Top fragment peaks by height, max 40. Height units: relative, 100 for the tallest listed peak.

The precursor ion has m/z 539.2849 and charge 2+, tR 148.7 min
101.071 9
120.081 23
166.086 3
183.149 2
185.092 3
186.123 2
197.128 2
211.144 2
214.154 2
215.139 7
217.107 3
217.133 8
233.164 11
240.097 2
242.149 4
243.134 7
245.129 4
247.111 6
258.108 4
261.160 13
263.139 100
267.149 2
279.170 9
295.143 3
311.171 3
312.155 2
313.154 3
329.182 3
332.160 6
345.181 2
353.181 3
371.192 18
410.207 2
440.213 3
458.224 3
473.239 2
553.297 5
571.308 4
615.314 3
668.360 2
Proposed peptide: LEQISPFPF (50%); else IEQLSPFPF (50%)
Mass alone cannot separate the I and L versions.
Ions assigned (top candidate): y1 = 166.086, y2 = 263.139, y3 = 410.207, b2 = 243.134, b3 = 371.192, b5 = 571.308, b6 = 668.360, y2-H2O = 245.129, b3-H2O = 353.181, b5-H2O = 553.297, a2 = 215.139, int SP = 185.092, int QI-CO = 214.154, int EQ-H2O = 240.097, int QI = 242.149, int EQ = 258.108, int QIS-H2O = 311.171, int QIS = 329.182, int SPF = 332.160, int EQIS = 458.224, immonium Q = 101.071, immonium F = 120.081

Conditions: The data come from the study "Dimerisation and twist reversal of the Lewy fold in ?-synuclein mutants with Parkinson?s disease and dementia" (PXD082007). Material from Homo sapiens was analysed. Experimental condition: material: brain; extract: sarkosyl-insoluble fraction; clinical group: Parkinson's disease; method: label-free LC-MS/MS, Q Exactive Plus. Digestion of the proteins employed trypsin. Ion dissociation was performed by HCD.